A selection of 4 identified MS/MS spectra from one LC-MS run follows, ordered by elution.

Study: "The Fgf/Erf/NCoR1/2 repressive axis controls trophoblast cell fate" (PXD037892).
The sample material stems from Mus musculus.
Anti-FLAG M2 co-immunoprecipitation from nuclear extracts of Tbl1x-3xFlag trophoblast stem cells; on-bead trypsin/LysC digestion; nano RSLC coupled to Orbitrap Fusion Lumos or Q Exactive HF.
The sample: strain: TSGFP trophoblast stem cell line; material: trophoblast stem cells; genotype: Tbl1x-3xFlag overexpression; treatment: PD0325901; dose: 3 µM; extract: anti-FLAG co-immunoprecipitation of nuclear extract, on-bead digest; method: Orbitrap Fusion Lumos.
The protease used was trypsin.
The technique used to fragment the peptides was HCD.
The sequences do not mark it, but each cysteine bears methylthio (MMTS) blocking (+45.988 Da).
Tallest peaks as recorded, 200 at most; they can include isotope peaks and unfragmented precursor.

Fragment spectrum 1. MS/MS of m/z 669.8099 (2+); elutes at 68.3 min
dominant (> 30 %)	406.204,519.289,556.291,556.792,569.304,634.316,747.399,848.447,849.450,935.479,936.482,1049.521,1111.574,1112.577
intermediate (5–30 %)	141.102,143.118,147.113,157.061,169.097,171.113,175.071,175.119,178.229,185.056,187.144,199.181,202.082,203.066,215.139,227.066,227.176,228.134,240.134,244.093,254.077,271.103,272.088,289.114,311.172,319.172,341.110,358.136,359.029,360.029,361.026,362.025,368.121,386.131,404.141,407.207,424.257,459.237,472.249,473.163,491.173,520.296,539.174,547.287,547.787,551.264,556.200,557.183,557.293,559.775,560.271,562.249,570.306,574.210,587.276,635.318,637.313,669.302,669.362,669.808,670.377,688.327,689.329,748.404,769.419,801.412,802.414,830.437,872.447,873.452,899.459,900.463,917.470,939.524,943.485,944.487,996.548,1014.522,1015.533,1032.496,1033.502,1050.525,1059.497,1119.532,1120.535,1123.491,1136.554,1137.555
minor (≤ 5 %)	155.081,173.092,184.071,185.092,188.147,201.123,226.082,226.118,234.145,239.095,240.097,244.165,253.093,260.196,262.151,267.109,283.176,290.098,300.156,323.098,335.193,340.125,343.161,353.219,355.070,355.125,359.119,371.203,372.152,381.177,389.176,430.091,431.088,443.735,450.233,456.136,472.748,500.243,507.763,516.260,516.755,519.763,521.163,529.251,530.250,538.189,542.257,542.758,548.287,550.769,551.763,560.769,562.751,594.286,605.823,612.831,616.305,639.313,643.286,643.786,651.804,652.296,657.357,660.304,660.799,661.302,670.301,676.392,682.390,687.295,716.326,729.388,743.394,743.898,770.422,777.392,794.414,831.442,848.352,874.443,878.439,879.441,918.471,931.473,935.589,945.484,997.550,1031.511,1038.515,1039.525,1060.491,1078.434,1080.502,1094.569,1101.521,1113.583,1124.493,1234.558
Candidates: {"DSSNSTLDLSGSR": "confident"}
Chemical formula: C51H87N17O25; Precursor mass error: -0.5 ppm; Explained intensity: 49%; From protein: Protein kinase C binding protein 1 (Zmynd8, Q80Y82)
Identified fragments:
175.071	a2+
175.119	y1+
184.071	SN-H2O internal
185.056	b2-H2O+
187.144	TL-CO internal
188.147	TL-CO internal 13C
201.123	LS internal
202.082	SN internal
203.066	b2+
215.139	TL internal
262.151	y2+
271.103	SSN-H2O internal
272.088	b3-H2O+
289.114	SSN internal
290.098	b3+
319.172	y3+
386.131	b4-H2O+
389.176	y4-NH3+
404.141	b4+
406.204	y4+
407.207	y4+ 13C
459.237	y9-H2O++
473.163	b5-H2O+
491.173	b5+
516.260	y10-H2O++
516.755	y10-NH3++
519.289	y5+
520.296	y5+ 13C
559.775	y11-H2O++
574.210	b6-H2O+
616.305	y6-H2O+
634.316	y6+
635.318	y6+ 13C
661.302	precursor-NH3++
669.808	precursor++
687.295	b7-H2O+
729.388	y7-H2O+
747.399	y7+
748.404	y7+ 13C
830.437	y8-H2O+
831.442	y8-H2O+ 13C
848.447	y8+
849.450	y8+ 13C
917.470	y9-H2O+
918.471	y9-H2O+ 13C
935.479	y9+
936.482	y9+ 13C
1031.511	y10-H2O+
1032.496	y10-NH3+
1033.502	y10-NH3+ 13C
1049.521	y10+
1050.525	y10+ 13C
1119.532	y11-NH3+
1120.535	y11-NH3+ 13C
1136.554	y11+
1137.555	y11+ 13C
Likely co-fragmented peptide: LLPAAALTSEHSK, 2+, precursor 669.37. Ions: y1+ 147.113, b2+ 227.176, y2+ 234.145, y3+ 371.203, y4+ 500.243, y5+ 587.276, y6+ 688.327, y7+ 801.412, y8+ 872.447, y9+ 943.485, y10+ 1014.522, y11+ 1111.574

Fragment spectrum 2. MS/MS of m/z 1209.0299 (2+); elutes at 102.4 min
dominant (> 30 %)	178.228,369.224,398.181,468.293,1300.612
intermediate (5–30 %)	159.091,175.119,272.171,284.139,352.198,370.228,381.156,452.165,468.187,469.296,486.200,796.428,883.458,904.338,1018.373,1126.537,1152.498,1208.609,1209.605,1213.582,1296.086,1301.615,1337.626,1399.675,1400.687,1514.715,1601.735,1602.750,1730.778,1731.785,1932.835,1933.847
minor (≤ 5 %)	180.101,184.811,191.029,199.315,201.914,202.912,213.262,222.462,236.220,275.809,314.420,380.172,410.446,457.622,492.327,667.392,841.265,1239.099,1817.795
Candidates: {"NPWSDSESDVSSNESNVDVPPR": "confident"}
Chemical formula: C99H149N29O42; Precursor mass error: +1.6 ppm; Explained intensity: 73%; From protein: DNA topoisomerase 2-alpha (Top2a, Q01320)
Identified fragments:
159.091	W immonium
175.119	y1+
272.171	y2+
284.139	PW internal
352.198	y3-NH3+
369.224	y3+
370.228	y3+ 13C
380.172	b3-H2O+
381.156	b3-NH3+
398.181	b3+
468.187	b4-NH3+
468.293	y4+
469.296	y4+ 13C
486.200	PWSD internal
796.428	y7+
883.458	y8+
1018.373	b9+
1126.537	y10+
1213.582	y11+
1300.612	y12+
1301.615	y12+ 13C
1399.675	y13+
1400.687	y13+ 13C
1514.715	y14+
1601.735	y15+
1602.750	y15+ 13C
1730.778	y16+
1731.785	y16+ 13C
1817.795	y17+
1932.835	y18+
1933.847	y18+ 13C

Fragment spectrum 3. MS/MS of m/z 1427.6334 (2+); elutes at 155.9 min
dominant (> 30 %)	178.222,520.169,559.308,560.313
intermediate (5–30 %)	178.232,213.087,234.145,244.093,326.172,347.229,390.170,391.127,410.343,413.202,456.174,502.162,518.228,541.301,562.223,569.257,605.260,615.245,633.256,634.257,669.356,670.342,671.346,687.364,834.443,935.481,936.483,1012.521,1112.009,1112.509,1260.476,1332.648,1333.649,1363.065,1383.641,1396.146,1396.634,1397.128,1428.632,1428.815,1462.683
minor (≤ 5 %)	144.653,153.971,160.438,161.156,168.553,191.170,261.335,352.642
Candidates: {"AGDM(+15.99)ELKPFSGEDYTCITFQPDLSK": "fairly confident"}
Chemical formula: C124H188N28O43S3; Precursor mass error: -0.9 ppm; Explained intensity: 62%; From protein: DNA topoisomerase 2-alpha (Top2a, Q01320)
Identified fragments:
213.087	PD internal
234.145	y2+
244.093	b3+
326.172	PDL internal
347.229	y3+
390.170	M(+15.99)EL internal
391.127	b4+
413.202	PDLS internal
456.174	b5-CH4SO+
502.162	b5-H2O+
520.169	b5+
541.301	y5-H2O+
559.308	y5+
560.313	y5+ 13C
569.257	b6-CH4SO+
605.260	a6+
615.245	b6-H2O+
633.256	b6+
634.257	b6+ 13C
669.356	y6-H2O+
670.342	y6-NH3+
671.346	y6-NH3+ 13C
687.364	y6+
834.443	y7+
935.481	y8+
936.483	y8+ 13C

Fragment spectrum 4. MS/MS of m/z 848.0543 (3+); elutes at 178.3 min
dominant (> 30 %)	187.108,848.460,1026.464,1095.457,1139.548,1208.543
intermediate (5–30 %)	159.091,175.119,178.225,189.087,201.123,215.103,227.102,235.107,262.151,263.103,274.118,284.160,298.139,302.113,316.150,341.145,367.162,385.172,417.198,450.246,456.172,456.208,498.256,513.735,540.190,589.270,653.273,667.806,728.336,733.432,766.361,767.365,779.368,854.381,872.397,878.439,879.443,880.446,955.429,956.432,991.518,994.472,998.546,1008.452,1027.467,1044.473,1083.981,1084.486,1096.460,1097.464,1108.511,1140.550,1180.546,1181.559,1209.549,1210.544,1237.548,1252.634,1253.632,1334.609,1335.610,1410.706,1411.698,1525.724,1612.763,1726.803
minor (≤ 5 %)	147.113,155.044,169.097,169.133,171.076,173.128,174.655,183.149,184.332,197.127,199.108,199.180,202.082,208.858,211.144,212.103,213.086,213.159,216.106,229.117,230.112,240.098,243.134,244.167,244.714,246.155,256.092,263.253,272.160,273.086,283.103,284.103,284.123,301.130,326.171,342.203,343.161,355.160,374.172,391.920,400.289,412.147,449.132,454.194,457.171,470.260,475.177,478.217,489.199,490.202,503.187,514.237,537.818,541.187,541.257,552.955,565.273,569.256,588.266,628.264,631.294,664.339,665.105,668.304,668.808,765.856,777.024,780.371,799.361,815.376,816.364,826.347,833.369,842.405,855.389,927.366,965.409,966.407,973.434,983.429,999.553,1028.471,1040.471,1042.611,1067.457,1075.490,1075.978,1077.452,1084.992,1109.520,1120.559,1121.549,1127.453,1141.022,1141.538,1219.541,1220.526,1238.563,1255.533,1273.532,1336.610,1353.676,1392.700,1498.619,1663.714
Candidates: {"DFLSCRPTEIPENDILLCESR": "confident"}
Chemical formula: C106H172N28O36S4; Precursor mass error: +1.5 ppm; Explained intensity: 31%; From protein: Protein polybromo-1 (Pbrm1, Q8BSQ9)
Identified fragments:
175.119	y1+
235.107	a2+
262.151	y2+
263.103	b2+
341.145	PEN internal
342.203	DIL internal
343.161	NDI internal
456.172	PEND internal
457.171	PEND internal 13C
540.190	y4+
569.256	PENDI internal
653.273	y5+
667.806	y11++
668.304	y11++ 13C
668.808	y11++ 13C2
766.361	y6+
767.365	y6+ 13C
879.443	y7+
880.446	y7+ 13C
994.472	y8+
1040.471	y17++
1067.457	a9+
1077.452	b9-H2O+
1083.981	y18++
1084.486	y18++ 13C
1084.992	y18++ 13C2
1095.457	b9+
1096.460	b9+ 13C
1097.464	b9+ 13C2
1108.511	y9+
1109.520	y9+ 13C
1180.546	a10+
1181.559	a10+ 13C
1208.543	b10+
1209.549	b10+ 13C
1210.544	b10+ 13C2
1219.541	y10-H2O+
1220.526	y10-NH3+
1237.548	y10+
1334.609	y11+
1335.610	y11+ 13C
1336.610	y11+ 13C2
1663.714	b14+